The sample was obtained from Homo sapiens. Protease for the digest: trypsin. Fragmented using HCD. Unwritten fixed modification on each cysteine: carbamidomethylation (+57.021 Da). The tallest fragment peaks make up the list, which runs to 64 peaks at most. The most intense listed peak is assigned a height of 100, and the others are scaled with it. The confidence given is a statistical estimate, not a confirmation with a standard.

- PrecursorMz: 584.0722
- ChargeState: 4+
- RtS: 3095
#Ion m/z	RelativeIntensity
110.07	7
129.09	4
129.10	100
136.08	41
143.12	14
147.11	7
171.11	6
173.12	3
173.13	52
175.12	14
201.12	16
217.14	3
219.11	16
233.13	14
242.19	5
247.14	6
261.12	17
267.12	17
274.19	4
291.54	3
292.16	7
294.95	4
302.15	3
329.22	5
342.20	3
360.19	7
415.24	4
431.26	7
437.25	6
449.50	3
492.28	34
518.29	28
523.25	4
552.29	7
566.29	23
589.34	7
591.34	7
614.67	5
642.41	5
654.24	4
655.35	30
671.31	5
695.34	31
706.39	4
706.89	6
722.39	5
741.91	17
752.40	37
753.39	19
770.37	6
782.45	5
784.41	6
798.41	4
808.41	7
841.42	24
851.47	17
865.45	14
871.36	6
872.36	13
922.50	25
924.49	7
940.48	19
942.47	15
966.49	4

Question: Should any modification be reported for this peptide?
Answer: No modification to report.

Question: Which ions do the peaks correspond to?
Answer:
147.11 → y(1) +K
431.26 → y(4) +GQV
518.29 → y(5) +S
655.35 → y(6) +H
770.37 → y(7) +D
841.42 → y(8) +A
940.48 → y(9) +V
591.34 → y(11)^2+ +LK
706.39 → y(13)^2+ +VM
741.91 → y(14)^2+ +A
614.67 → y(17)^3+ +PYV
201.12 → b(2) +SL
329.22 → b(3) +K
492.28 → b(4) +Y
589.34 → b(5) +P
752.40 → b(6) +Y
851.47 → b(7) +V
922.50 → b(8) +A
782.45 → b(14)^2+
129.10 → y(1)-H2O
173.13 → a(2)
143.12 → int VA-CO
171.11 → int VA
233.13 → int YP-CO
242.19 → int LK
261.12 → int YP
292.16 → int KY
302.15 → int AVM
360.19 → int PYV
415.24 → int AVML
523.25 → int YPYV
552.29 → int KYPY
110.07 → imm(H)
136.08 → imm(Y)
706.89 → y(13)^2+ isotope

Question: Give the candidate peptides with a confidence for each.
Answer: SLKYPYVAVMLKVADHSGQVK
Certainty: confident, 99%

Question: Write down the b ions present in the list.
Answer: b2, b3, b4, b5, b6, b7, b8 and b14.

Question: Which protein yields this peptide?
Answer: COMM domain-containing protein 6 (COMMD6, Q7Z4G1), residues 37 to 57.